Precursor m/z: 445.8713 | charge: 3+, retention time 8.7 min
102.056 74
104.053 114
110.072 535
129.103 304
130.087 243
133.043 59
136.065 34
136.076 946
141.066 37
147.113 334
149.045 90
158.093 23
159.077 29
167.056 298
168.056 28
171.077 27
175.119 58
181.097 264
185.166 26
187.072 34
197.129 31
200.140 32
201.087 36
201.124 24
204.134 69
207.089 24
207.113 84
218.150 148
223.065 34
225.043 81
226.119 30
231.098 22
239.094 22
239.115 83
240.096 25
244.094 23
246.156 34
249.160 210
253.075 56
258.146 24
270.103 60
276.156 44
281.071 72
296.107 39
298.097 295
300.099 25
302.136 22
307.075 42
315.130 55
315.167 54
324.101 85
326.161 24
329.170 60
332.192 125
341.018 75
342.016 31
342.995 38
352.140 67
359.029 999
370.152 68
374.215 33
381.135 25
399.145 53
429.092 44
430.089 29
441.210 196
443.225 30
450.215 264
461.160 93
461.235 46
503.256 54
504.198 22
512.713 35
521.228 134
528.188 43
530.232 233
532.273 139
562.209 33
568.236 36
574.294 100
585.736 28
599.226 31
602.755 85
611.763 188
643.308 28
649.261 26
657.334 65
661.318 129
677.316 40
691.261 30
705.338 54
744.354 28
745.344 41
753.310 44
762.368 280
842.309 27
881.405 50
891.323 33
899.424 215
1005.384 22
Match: IYC(+57.02)HTEAENAK (firm, 99%)
Modifications: carbamidomethylation on C3 | Bond coverage: 10 of 10 | Precursor neutral mass: 1334.592 Da | Stretches of unproven order: none
Marked peaks: [(102.056, "E immonium"), (110.072, "H immonium"), (129.103, "y1-H2O"), (130.087, "y1-NH3"), (133.043, "C(cam) immonium"), (136.076, "Y immonium"), (147.113, "y1"), (200.140, "y2-H2O"), (201.087, "internal EA"), (201.124, "y2-NH3"), (218.150, "y2"), (231.098, "internal TE"), (239.115, "internal HT"), (244.094, "internal EN"), (249.160, "a2"), (270.103, "internal C(+57.02)H-CO"), (296.107, "internal YC(+57.02)-CO"), (298.097, "internal C(+57.02)H"), (302.136, "internal TEA"), (315.130, "internal AEN"), (315.167, "y3-NH3"), (324.101, "internal YC(+57.02)"), (332.192, "y3"), (381.135, "internal C(+57.02)HT-H2O"), (399.145, "internal C(+57.02)HT"), (441.210, "y8-H2O^2+"), (443.225, "y4-H2O"), (450.215, "y8^2+"), (461.160, "internal YC(+57.02)H"), (461.235, "y4"), (521.228, "y9-H2O^2+"), (528.188, "internal C(+57.02)HTE"), (530.232, "y9^2+"), (532.273, "y5"), (562.209, "internal YC(+57.02)HT"), (602.755, "y10-H2O^2+"), (611.763, "y10^2+"), (643.308, "y6-H2O"), (661.318, "y6"), (744.354, "y7-H2O"), (745.344, "y7-NH3"), (762.368, "y7"), (881.405, "y8-H2O"), (899.424, "y8")]

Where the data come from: The digest was prepared with trypsin. Peptides were fragmented with HCD.